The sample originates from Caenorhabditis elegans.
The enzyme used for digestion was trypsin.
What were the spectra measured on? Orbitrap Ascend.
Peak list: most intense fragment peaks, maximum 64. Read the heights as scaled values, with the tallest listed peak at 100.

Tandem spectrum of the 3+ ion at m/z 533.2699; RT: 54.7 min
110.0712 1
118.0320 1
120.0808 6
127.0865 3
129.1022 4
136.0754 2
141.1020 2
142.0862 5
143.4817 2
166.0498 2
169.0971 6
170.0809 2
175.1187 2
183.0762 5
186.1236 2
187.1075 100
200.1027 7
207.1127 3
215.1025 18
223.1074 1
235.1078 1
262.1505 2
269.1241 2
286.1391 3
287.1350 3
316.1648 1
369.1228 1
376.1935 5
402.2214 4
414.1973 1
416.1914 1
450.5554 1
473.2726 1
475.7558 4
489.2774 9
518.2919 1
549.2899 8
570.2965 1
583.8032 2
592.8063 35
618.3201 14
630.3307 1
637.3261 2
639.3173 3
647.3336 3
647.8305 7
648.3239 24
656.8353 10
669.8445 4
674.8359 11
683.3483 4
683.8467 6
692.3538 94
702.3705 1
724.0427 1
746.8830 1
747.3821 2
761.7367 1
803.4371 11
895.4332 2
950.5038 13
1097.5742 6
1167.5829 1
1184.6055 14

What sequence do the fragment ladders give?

The precursor is at m/z 533.2699, its charge is 3+, and its neutral mass is 1596.788 Da.

y ions in order from the C-terminus, measured from water plus a proton (19.018):
y1 175.1187: +156.1009 = R
y2 262.1505: +87.0318 = S
y3 376.1935: +114.0430 = N
y4 489.2774: +113.0839 = L/I
y5 618.3201: +129.0427 = E
y6 803.4371: +185.1170 = K(+57.02)
y7 950.5038: +147.0667 = F
y8 1097.5742: +147.0704 = F
y9 1184.6055: +87.0313 = S
Interval from the last y ion to the full peptide (MH+): 413.19 = an unread stretch

b ladder (N-terminus first), start = proton (1.007):
b2 215.1025: +214.0952 = a gap that may be D + V (this step gives no order)
b3 286.1391: +71.0366 = A
b4 414.1973: +128.0582 = Q

Combined: {214.0952}AQSFFK[+57.0215]ELNSR. These steps give only the mass of each gap. L = Leu or Ile.

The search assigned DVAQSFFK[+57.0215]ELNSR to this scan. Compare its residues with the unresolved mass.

The gap of 214.0952 is DV, calculated 214.095.
Whole peptide: calculated 1596.790 Da, measured 1596.788.

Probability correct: 90%
Ion assignments: 175.1187 y1; 262.1505 y2; 376.1935 y3; 489.2774 y4; 618.3201 y5; 803.4371 y6; 402.2214 y6^2; 950.5038 y7; 475.7558 y7^2; 1097.5742 y8; 549.2899 y8^2; 1184.6055 y9; 592.8063 y9^2; 656.8353 y10^2; 692.3538 y11^2; 215.1025 b2; 286.1391 b3; 414.1973 b4; 1167.5829 y9-17; 583.8032 y9-18^2; 647.8305 y10-18^2; 648.3239 y10-17^2; 683.3483 y11-18^2; 683.8467 y11-17^2; 187.1075 a2; 200.1027 internal AQ; 207.1127 internal SF-28; 235.1078 internal SF; 269.1241 internal AQS-18; 287.1350 internal AQS; 120.0808 imm F